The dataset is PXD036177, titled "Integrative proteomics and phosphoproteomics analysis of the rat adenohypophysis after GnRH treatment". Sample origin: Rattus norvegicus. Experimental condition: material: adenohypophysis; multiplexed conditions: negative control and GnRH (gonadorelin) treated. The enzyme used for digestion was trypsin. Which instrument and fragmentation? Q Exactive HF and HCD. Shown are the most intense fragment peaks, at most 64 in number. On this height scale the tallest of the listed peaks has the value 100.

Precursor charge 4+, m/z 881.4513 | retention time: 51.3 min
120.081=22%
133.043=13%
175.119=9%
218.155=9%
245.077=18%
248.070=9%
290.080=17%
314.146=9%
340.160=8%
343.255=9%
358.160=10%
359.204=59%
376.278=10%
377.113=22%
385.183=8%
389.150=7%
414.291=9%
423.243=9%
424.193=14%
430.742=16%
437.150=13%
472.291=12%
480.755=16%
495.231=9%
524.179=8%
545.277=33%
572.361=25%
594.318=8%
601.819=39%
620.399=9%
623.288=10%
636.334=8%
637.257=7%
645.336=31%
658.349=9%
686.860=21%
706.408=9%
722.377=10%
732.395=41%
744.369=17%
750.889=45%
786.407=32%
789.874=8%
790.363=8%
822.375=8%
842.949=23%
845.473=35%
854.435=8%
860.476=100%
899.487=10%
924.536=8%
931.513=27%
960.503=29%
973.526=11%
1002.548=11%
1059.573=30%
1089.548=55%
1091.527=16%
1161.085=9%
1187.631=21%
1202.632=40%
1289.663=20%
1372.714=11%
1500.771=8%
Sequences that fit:
#1 [+229.1629]-IASAC[+57.0215]LDELSC[+57.0215]EFLLAGAGGAGAGAAPGPHLPSR	high, 99%
Modified residues: a TMT 6/10/11-plex tag on the N-terminus, carbamidomethylation on C5 and carbamidomethylation on C11
Calculated monoisotopic mass: 3521.7598 Da
Precursor error: +4.6 ppm
Matched intensity: 74%
Bond coverage: 25 of 33
Organism: Rattus norvegicus
Precursor neutral mass: 3521.776 Da
Residues whose order the peaks leave open: S3-A4, C11-F13, G20-A21, G22-A23, P27-G28, P29-H30, P32-S33
Fragment matches:
| m/z | ion |
|---|---|
| 120.081 | imm. F |
| 133.043 | imm. C(cam) |
| 175.119 | y1 |
| 245.077 | int. DE |
| 248.070 | int. SC[+57.0215] |
| 290.080 | int. C[+57.0215]E |
| 343.255 | b1 |
| 358.160 | int. LDE |
| 359.204 | y3 |
| 377.113 | int. SC[+57.0215]E |
| 389.150 | int. C[+57.0215]LD |
| 414.291 | b2 |
| 430.742 | y8^2 |
| 437.150 | int. C[+57.0215]EF |
| 472.291 | y4 |
| 524.179 | int. SC[+57.0215]EF |
| 572.361 | b4 |
| 594.318 | y13^2 |
| 658.349 | y15^2 |
| 686.860 | y16^2 |
| 706.408 | y6 |
| 722.377 | y17^2 |
| 732.395 | b5 |
| 750.889 | y18^2 |
| 786.407 | y19^2 |
| 842.949 | y20^2 |
| 845.473 | b6 |
| 860.476 | y8 |
| 899.487 | y21^2 |
| 931.513 | y9 |
| 960.503 | b7 |
| 1002.548 | y10 |
| 1059.573 | y11 |
| 1089.548 | b8 |
| 1161.085 | y25^2 |
| 1187.631 | y13 |
| 1202.632 | b9 |
| 1289.663 | b10 |
| 1372.714 | y16 |
| 1500.771 | y18 |